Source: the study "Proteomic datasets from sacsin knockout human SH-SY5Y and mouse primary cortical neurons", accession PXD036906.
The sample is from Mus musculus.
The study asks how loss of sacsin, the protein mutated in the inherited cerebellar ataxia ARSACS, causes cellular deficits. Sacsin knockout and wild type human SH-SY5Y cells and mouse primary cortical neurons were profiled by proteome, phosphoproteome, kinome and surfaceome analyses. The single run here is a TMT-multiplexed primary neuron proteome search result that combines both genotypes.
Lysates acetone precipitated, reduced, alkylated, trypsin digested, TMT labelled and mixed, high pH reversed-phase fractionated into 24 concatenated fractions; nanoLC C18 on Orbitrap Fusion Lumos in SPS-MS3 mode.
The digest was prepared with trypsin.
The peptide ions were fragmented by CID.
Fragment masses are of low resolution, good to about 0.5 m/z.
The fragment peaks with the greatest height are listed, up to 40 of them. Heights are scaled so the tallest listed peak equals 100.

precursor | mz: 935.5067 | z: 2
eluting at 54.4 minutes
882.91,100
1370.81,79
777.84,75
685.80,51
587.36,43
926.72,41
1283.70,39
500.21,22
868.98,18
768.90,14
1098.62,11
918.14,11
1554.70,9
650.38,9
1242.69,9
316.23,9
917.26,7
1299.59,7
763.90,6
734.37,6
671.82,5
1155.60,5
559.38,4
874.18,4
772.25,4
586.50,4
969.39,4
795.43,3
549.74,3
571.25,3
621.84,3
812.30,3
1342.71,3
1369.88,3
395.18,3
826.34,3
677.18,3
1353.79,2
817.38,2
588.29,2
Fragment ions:
ion	m/z
y3 +PLS	316.23
y5 +PS	500.21
y6 +A	571.25
y9 +GSG	772.25
y14	1283.70
b1 +[TMT6plex]-K[TMT6plex]	587.36
b5	969.39
b6 +E	1098.62
b7 +G	1155.60
b8 +S	1242.69
b8 2+	621.84
b9 +G	1299.59
b9 2+	650.38
b10 +A	1370.81
b10 2+	685.80
b11 2+ +P	734.37
b12 +S	1554.70
b12 2+	777.84
b13 2+ +P	826.34
b14 2+ +L	882.91
b10-NH3	1353.79
b12-H2O 2+	768.90
a1	559.38
a10	1342.71
parent-H2O 2+	926.72
b1 13C	588.29
Call: [TMT6plex]-K[TMT6plex]PGNNEGSGAPSPLS
Estimated confidence: firm
Chemical formula: C74[13C]8H134N20[15N]2O27
Monoisotopic mass: 1868.9998 Da
Intensity explained: 88%
Cleavages seen: 11 of 14
Protein match: Clathrin coat assembly protein AP180 (Snap91, Q61548)
Position in protein: 289-303
Protein's organism: Mus musculus
Observed mass: 1868.999 Da